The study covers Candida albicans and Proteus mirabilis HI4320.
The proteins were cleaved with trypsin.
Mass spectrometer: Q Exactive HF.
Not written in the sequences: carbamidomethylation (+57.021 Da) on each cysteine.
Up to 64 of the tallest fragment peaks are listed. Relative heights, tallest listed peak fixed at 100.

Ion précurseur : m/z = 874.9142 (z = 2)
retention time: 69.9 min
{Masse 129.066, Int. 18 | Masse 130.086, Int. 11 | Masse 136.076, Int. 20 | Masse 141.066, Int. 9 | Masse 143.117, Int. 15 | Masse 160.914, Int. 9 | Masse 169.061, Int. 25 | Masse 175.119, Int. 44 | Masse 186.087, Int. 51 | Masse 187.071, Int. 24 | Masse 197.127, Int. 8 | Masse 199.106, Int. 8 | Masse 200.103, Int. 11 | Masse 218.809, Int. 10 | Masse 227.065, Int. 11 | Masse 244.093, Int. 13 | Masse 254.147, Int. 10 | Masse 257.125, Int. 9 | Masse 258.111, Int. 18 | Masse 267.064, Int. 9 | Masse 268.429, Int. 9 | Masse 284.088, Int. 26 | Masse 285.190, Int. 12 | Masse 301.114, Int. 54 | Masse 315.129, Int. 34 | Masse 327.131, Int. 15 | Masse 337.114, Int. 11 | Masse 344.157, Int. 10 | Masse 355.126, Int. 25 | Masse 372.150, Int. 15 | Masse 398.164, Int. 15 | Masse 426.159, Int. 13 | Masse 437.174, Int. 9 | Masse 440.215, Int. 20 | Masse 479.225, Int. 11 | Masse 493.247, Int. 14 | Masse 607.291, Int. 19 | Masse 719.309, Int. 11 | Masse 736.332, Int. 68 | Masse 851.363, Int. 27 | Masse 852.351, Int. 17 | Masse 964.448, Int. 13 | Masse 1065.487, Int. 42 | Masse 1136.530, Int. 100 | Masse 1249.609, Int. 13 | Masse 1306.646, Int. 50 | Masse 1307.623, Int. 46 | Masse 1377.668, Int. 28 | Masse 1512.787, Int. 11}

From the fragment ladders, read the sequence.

For the precursor at m/z 874.9142 in charge state 2+, the neutral mass is 1747.814 Da.

y ladder, read from the C-terminal end, beginning with water plus a proton (19.018):
y1 175.119: +156.101 = R
y? 493.247: +318.128 = a gap of unknown composition
y? 607.291: +114.044 = N
y? 736.332: +129.041 = E
y? 851.363: +115.031 = D
y? 964.448: +113.085 = L/I
y? 1065.487: +101.039 = T
y? 1136.530: +71.043 = A
y? 1249.609: +113.079 = L/I
y? 1306.646: +57.037 = G
y? 1377.668: +71.022 = A
MH+ exceeds the last y ion by 371.15, corresponding to a gap of unknown composition

b series, read from the N-terminus, beginning at a proton (1.007):
b2 186.087: +185.080 = possibly A + N, or G + Q (order not shown)
b3 301.114: +115.027 = D
b4 372.150: +71.036 = A

The steps fix <185.080>DAAGLATLDEN<318.128>R, where a mass stands for residues that they leave open. Read L as L or I.

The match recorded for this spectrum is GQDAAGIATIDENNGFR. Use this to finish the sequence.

185.080: GQ, 185.080 by calculation
318.128: NGF, 318.133 by calculation
Peptide mass: 1747.813 Da (calculated).

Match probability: 99%
What each peak is:
ion	m/z
y10+	1136.53
y6+	736.33
b3+	301.11
b2+	186.09
y12+	1306.65
y1+	175.12
y9+	1065.49
internal QDA	315.13
y13+	1377.67
y7+	851.36
b3-NH3+	284.09
b2-NH3+	169.06
b4-NH3+	355.13
internal DA	187.07
y5+	607.29
internal AG	129.07
b4+	372.15
y4+	493.25
b5-NH3+	426.16
y8+	964.45
internal QD	244.09
y11+	1249.61
internal AAG	200.10
y6-NH3+	719.31
a4+	344.16